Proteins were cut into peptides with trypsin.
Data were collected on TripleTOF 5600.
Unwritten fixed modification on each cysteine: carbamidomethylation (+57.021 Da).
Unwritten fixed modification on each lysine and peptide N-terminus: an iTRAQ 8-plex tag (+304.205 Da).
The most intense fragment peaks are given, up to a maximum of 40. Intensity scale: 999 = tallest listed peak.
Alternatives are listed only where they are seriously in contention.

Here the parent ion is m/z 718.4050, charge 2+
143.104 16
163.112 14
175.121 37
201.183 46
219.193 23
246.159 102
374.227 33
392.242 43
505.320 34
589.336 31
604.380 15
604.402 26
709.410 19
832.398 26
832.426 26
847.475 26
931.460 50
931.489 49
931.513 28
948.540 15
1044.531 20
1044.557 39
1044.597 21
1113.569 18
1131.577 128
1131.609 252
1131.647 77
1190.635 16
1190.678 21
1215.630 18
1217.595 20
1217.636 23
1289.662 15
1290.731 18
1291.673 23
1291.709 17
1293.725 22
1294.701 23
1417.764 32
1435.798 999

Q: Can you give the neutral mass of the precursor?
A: 1434.795 Da, which is the difference m/z − 1.00728 multiplied by 2.

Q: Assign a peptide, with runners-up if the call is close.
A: SIVNETLEAR (prob. 99%)

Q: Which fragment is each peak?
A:
y2+ 246.159
y8+ 931.489
b1+ 392.242
y9+ 1044.557
y1+ 175.121
b2+ 505.320
y5+ 589.336
b6-NH3+ 931.513
y7+ 832.426
b5+ 847.475
b3+ 604.402
b7-NH3+ 1044.597
b8+ 1190.678
p-H2O++ 709.410
b6+ 948.540